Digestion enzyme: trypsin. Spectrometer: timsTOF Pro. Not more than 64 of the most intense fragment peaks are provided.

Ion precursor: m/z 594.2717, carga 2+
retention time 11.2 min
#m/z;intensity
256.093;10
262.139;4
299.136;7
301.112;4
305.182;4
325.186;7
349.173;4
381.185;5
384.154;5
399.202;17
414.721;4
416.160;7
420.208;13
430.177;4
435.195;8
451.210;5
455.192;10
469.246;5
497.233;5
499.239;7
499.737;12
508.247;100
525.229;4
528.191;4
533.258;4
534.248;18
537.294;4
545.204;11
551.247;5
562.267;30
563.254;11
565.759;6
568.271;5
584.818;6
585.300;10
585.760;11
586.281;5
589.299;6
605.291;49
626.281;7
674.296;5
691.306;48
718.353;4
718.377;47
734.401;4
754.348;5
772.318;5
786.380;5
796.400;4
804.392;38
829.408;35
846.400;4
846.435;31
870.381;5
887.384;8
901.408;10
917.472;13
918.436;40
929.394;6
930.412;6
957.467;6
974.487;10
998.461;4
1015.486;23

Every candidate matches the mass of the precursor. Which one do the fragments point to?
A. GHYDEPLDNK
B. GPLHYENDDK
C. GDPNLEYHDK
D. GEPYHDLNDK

Candidate C.

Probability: 99%
Labelled peaks: 262.139 y(2), 325.186 int PNL, 381.185 y(3)-H2O, 384.154 b(4), 399.202 y(3), 416.160 int YHD, 451.210 y(7)-NH3²⁺, 455.192 b(8)-NH3²⁺, 497.233 b(5), 499.239 y(8)-H2O²⁺, 499.737 y(8)-NH3²⁺, 508.247 y(8)²⁺, 545.204 int EYHD, 562.267 y(4), 565.759 y(9)²⁺, 585.760 p-NH3²⁺, 626.281 b(6), 691.306 y(5), 772.318 b(7)-NH3, 786.380 y(6)-H2O, 804.392 y(6), 901.408 y(7)-NH3, 918.436 y(7), 998.461 y(8)-NH3, 1015.486 y(8)